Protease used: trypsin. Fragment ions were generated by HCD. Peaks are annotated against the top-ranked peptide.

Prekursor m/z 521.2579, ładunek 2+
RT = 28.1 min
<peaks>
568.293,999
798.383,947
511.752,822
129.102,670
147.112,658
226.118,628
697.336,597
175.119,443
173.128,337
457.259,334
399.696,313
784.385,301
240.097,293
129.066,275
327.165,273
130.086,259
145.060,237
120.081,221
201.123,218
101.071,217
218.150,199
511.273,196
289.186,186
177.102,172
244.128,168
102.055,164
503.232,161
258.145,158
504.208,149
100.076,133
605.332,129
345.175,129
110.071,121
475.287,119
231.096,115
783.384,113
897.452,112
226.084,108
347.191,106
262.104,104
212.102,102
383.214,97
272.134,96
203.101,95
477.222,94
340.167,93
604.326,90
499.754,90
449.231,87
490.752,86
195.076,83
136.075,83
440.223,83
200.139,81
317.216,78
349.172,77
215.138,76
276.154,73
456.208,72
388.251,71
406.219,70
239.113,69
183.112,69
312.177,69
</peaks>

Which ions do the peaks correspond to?
y1 = 175.119; y2 = 312.177; y3 = 383.214; y5 = 511.273; y6 = 568.293; y7 = 697.336; y7^2 = 349.172; y8 = 798.383; y8^2 = 399.696; y9 = 897.452; y9^2 = 449.231; b1 = 145.060; b2 = 244.128; b3 = 345.175; y7-H2O^2 = 340.167; y9-H2O^2 = 440.223; b2-H2O = 226.118; b3-H2O = 327.165; b4-H2O = 456.208; int(GA-CO) = 101.071; int(GA) = 129.066; int(VT-CO) = 173.128; int(VT-H2O) = 183.112; int(VT) = 201.123; int(TE-CO) = 203.101; int(TE) = 231.096; imm. E = 102.055; imm. H = 110.071

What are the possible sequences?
{"[Carbamyl]-TVTEGGAAHR": "99%"}